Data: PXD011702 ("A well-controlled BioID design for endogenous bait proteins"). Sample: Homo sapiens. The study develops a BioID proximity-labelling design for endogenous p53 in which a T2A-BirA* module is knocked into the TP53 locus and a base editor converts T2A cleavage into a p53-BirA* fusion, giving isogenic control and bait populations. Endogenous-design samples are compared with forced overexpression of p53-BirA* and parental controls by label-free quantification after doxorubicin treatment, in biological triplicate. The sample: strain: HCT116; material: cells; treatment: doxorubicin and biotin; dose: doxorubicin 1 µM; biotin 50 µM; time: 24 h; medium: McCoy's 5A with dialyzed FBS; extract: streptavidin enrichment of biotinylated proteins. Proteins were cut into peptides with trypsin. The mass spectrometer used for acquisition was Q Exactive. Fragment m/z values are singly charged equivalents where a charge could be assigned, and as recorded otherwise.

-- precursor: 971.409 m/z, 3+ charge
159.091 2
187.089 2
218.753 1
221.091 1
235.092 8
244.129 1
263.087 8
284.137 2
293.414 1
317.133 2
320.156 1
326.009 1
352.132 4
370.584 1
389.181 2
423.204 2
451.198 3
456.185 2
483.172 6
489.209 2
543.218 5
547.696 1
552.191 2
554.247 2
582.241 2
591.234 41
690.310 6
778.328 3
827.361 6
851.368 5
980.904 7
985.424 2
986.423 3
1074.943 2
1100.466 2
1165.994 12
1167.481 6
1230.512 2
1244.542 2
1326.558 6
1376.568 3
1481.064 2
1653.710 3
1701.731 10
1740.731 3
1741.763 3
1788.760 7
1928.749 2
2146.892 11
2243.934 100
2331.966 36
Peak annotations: {"immonium W": 159.091, "int YG": 221.091, "a2": 235.092, "int GVS": 244.129, "b2": 263.087, "int PW": 284.137, "int MYG": 352.132, "int MYGV": 451.198, "int PWGD": 456.185, "b4": 483.172, "int PWGDS": 543.218, "a5": 554.247, "b5": 582.241, "y4": 591.234, "y5": 690.310, "y6": 827.361, "y14²⁺": 851.368, "y17²⁺": 980.904, "y8": 985.424, "y8 iso1": 986.423, "y9": 1100.466, "y20²⁺": 1165.994, "y11": 1376.568, "y14": 1701.731, "y15": 1788.760, "y18": 2146.892, "y19": 2243.934}
Call: MMYGVSPWGDSPIDFEDSAHVPC(cys)PR
Conf.: fairly high
Protein: Acetyl-CoA carboxylase 1 (ACACA, Q13085)
Location: 478-502
Measured neutral mass: 2911.205 Da
Order taken from the database: Y3-G4, G9-D10, P12-D14, F15-E16, S18-A19, P22-R25